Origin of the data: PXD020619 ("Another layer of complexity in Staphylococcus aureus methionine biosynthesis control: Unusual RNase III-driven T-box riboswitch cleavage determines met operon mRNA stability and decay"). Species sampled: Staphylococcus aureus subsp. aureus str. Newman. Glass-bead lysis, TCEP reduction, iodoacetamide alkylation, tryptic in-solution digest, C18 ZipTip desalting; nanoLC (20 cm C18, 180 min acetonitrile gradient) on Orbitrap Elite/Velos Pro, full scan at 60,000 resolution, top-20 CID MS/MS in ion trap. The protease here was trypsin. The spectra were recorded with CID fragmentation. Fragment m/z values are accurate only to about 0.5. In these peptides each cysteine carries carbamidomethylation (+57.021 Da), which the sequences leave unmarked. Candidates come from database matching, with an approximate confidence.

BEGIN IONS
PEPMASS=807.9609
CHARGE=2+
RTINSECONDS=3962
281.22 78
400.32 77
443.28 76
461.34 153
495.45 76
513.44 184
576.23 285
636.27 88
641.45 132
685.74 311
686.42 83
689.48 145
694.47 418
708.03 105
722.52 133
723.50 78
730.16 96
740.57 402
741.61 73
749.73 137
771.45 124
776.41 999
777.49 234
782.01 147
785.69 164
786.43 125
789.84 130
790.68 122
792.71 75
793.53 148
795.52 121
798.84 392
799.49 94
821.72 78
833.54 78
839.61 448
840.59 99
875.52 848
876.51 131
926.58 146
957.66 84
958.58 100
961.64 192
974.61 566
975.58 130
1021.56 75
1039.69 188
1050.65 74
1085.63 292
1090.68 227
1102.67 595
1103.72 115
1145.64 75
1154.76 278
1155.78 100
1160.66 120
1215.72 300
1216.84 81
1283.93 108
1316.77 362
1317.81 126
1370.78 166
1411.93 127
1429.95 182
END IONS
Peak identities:
281.22	b3-H2O+
400.32	b4+
443.28	y4-H2O+
461.34	y4+
495.45	b5-H2O+
513.44	b5+
576.23	y5+
641.45	b6+
689.48	y6+
722.52	b7-H2O+
740.57	b7+
741.61	b7+ 13C
776.41	y7+
777.49	y7+ 13C
798.84	prec-H2O++
821.72	b8-H2O+
839.61	b8+
840.59	b8+ 13C
875.52	y8+
876.51	y8+ 13C
926.58	b9+
974.61	y9+
975.58	y9+ 13C
1039.69	b10+
1085.63	y10-NH3+
1102.67	y10+
1103.72	y10+ 13C
1154.76	b11+
1155.78	b11+ 13C
1215.72	y11+
1216.84	y11+ 13C
1283.93	b12+
1316.77	y12+
1317.81	y12+ 13C
1411.93	b13+
1429.95	y13+
Peptide: GKLTLQVVSIDEQGK (very high, 99%)
PTMs: none; Calculated mass: 1613.8988 Da; Precursor mass error: +5.2 ppm; Matched intensity: 70%; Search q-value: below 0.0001; From protein: Uncharacterized protein (NWMN_1746, A0A0H3KHB9); Protein positions: 109-123; Protein's organism: Staphylococcus aureus; Precursor neutral mass: 1613.907 Da; Residues whose order the peaks leave open: G1-K2, G14-K15